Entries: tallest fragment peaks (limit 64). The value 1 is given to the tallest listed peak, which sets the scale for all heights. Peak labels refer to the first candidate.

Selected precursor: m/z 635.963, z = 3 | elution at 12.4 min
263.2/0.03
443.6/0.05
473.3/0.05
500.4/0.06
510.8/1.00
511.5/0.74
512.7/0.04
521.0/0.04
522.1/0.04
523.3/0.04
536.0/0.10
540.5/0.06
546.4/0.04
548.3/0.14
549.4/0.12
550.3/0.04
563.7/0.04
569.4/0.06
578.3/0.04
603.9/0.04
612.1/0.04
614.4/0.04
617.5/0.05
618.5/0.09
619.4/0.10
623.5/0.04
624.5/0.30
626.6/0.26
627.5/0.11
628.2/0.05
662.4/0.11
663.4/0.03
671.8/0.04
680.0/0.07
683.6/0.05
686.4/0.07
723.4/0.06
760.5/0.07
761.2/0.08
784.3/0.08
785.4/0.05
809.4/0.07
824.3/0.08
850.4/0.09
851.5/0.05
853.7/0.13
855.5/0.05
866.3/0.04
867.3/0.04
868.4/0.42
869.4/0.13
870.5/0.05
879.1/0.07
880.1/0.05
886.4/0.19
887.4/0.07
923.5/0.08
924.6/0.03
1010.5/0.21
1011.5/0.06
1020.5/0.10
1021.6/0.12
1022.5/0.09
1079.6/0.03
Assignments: 548.3: y4+; 662.4: y5+; 809.4: y6+; 923.5: y8+; 1020.5: y9+; 510.8: y9++; 546.4: y10++; 760.5: y15++; 853.7: y17++; 886.4: b10+; 680.0: b15++; 868.4: b10-H2O+; 784.3: b17-NH3++ or b17-H2O++; 663.4: y5+ 13C; 869.4: b10-H2O+ 13C; 887.4: b10+ 13C; 924.6: y8+ 13C
Call: EAGEGKEGGAPGGFNPEFR (secure, 99%)
Formula: C82H120N24O29
Calculated mass: 1904.8653 Da
Protein match: 40S ribosomal protein S10 (LEL_03014, A0A162KTA4)
Neutral mass: 1904.867 Da
Order not fixed by the main ion series: E1-A2, G3-E4, G5-G9, P16-R19

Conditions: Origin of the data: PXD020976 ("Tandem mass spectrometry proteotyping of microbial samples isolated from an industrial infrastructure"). Proteolysis: trypsin. The measurements were made on LTQ Orbitrap. Fragment m/z values are accurate only to about 0.5.